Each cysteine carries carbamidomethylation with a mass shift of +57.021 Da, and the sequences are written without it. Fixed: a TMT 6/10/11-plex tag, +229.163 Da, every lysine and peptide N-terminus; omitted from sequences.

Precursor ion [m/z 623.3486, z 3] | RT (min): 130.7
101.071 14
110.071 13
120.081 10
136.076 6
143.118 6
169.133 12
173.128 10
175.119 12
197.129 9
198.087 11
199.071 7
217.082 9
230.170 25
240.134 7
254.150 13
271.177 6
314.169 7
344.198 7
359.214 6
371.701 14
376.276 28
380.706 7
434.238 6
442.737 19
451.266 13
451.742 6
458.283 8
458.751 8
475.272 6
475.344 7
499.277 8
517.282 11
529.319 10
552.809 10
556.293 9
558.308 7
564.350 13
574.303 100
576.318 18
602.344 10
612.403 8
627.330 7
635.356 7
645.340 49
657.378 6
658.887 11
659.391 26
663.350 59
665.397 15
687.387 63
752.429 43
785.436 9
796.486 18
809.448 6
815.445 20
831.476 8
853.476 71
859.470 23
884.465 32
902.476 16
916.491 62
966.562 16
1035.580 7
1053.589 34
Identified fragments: Imm-Q (101.071), Imm-Y (136.076), y1 (175.119), whole tag (230.170), y2-NH3 (271.177), b1 (359.214), y3-NH3 (434.238), y3 (451.266), y8-NH3 2+ (475.272), b3 (517.282), b4-H2O (556.293), y4 (564.350), b4 (574.303), a5 (659.391), y5 (665.397), b5 (687.387), y6 (752.429), b6 (815.445), y7 (853.476), b7-H2O (884.465), b7 (902.476), y8 (966.562), y9-H2O (1035.580), y9 (1053.589)
First choice: EASGLQSLTSTLYLR
P(correct): 0.99
Molecular formula: C79[13C]4H139N20[15N]O27 | Share of listed intensity explained: 51% | Bonds covered: 12 of 14 | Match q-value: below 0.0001 | Source protein: Ig-like domain-containing protein (BCAM, A0ABI7Y6U1) | Location: 204-218 | Protein's organism: Felis catus | Observed mass: 1867.024 Da

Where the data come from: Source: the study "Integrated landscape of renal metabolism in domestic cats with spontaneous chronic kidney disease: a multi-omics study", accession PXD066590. The material is from Felis catus. Recorded for this sample: material: kidney medulla. The protease used was trypsin. Instrument for these spectra: Orbitrap Fusion Lumos.